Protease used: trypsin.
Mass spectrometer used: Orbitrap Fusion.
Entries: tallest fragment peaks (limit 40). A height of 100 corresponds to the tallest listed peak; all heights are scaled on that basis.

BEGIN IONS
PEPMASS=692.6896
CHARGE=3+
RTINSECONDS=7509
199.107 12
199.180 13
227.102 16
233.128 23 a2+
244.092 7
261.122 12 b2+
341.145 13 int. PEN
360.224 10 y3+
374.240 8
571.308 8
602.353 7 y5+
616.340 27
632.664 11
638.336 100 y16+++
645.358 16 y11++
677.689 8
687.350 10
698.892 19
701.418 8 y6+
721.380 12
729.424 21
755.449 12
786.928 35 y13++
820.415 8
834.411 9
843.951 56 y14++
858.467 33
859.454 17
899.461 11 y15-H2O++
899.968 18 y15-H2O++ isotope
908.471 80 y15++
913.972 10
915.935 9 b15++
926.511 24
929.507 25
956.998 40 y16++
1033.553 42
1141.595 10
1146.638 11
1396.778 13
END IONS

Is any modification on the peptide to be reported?
The answer is no.

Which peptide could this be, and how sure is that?
1) YPENWPGLRFDVLENVK (almost certain)